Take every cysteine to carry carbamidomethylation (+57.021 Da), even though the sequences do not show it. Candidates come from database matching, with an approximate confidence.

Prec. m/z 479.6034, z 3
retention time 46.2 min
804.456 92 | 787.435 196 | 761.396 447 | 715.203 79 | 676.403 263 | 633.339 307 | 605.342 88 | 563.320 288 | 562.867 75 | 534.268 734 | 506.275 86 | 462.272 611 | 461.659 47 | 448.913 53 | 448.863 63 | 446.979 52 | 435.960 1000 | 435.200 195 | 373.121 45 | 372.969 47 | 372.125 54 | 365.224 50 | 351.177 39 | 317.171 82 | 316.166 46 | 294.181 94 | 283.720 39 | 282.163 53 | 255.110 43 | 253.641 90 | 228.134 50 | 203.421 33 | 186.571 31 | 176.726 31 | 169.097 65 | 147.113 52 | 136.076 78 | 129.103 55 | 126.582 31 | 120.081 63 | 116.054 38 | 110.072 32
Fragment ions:
- y1 +K, 147.113
- y2 +F, 294.181
- y3 +A, 365.224
- y4 +P, 462.272
- y5 +T, 563.320
- y5^2+, 282.163
- y6 +I, 676.403
- y7 +Q, 804.456
- b3 +DRY, 435.200
- b4 +V, 534.268
- b5 +V, 633.339
- b5^2+, 317.171
- b6 +Q, 761.396
- y1-H2O, 129.103
- y7-NH3, 787.435
- b2-NH3, 255.110
- a4, 506.275
- a5, 605.342
- internal PA, 169.097
- internal VQ, 228.134
- internal PAF, 316.166
- imm(F), 120.081
- imm(Y), 136.076
Putative peptide: DRYVVQITPAFK, 99%
Monoisotopic mass: 1435.7823 Da
Explained intensity: 68%
Bonds covered: 9 of 11
Species: Homo sapiens
Measured neutral mass: 1435.788 Da
Stretches of unproven order: D1-Y3

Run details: Biological source: Homo sapiens. Digestion: trypsin. Fragmentation | HCD.